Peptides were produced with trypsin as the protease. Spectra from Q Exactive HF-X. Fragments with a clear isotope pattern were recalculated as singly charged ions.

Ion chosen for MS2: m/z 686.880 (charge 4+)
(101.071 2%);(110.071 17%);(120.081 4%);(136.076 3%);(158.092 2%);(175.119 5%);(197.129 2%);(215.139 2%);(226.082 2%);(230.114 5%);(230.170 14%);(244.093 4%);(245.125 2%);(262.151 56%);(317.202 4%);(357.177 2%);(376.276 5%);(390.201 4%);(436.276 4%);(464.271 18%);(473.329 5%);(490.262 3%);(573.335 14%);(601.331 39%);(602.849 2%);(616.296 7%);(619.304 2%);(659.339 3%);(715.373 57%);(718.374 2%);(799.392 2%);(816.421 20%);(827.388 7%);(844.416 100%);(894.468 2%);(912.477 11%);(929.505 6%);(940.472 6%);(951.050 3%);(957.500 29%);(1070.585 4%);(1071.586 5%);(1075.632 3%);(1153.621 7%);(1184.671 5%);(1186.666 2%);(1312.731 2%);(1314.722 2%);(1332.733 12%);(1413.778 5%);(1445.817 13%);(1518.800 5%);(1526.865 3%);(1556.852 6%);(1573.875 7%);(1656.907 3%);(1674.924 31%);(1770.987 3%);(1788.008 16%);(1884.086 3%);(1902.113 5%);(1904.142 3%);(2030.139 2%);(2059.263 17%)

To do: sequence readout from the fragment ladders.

The precursor ion at m/z 686.880 carries charge 4+, so its neutral mass is 2743.491 Da.

y ions, from the C-terminus, starting at water plus a proton (19.018):
y1 175.119: +156.101 = R
y2 262.151: +87.032 = S
y4 490.262: +228.111 = tentatively D + L/I, or E + V, or M + P, order unknown
y5 619.304: +129.042 = E
y6 718.374: +99.070 = V
y7 1075.632: +357.258 = K(+229.16)
y9 1332.733: +257.101 = tentatively A + W, or C(+57.02) + P, or E + Q, order unknown
y10 1445.817: +113.084 = L/I
y11 1573.875: +128.058 = Q
y12 1674.924: +101.049 = T
y13 1788.008: +113.084 = L/I
y15 2030.139: +242.131 = tentatively E + L/I, order unknown
Remainder from the last y ion to MH+: 714.36 = a stretch of undetermined residues

b-ion series, N-terminus onward, starting at 1.007 (a proton):
b1 317.202: +316.195 = S with the terminal +229.16
b2 464.271: +147.069 = F
b3 601.331: +137.060 = H
b4 715.373: +114.042 = N
b5 844.416: +129.043 = E
b6 957.500: +113.084 = L/I
b7 1070.585: +113.085 = L/I

Sequence with mass gaps: (+229.16)-SFHNELLTQL{257.101}K(+229.16)VE{228.111}SR. I and L are not distinguished.

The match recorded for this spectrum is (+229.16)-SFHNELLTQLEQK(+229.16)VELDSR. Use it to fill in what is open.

257.101: EQ, 257.101 by calculation
228.111: LD, 228.111 by calculation
Total: 2743.491 Da calculated, 2743.491 Da from the precursor.

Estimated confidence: very high
Fragment ions: 101.07 -> immonium Q | 110.07 -> immonium H | 120.08 -> immonium F | 158.09 -> y1-17 | 175.12 -> y1 | 197.13 -> LT-18 internal | 215.14 -> LT internal | 226.08 -> NE-18 internal | 230.11 -> TQ internal | 230.17 -> intact tag | 244.09 -> NE internal | 245.13 -> y2-17 | 262.15 -> y2 | 317.20 -> b1 | 357.18 -> NEL internal | 436.28 -> a2 | 464.27 -> b2 | 490.26 -> y4 | 573.34 -> a3 | 601.33 -> b3 | 619.30 -> y5 | 715.37 -> b4 | 718.37 -> y6 | 816.42 -> a5 | 827.39 -> b5-17 | 844.42 -> b5 | 929.51 -> a6 | 940.47 -> b6-17 | 951.05 -> y14^2+ | 957.50 -> b6 | 1070.59 -> b7 | 1071.59 -> b7 M+1 | 1075.63 -> y7 | 1153.62 -> b8-18 | 1184.67 -> b16^2+ | 1186.67 -> y8-17 | 1314.72 -> y9-18 | 1332.73 -> y9 | 1445.82 -> y10 | 1556.85 -> y11-17 | 1573.88 -> y11 | 1656.91 -> y12-18 | 1674.92 -> y12 | 1770.99 -> y13-17 | 1788.01 -> y13 | 2030.14 -> y15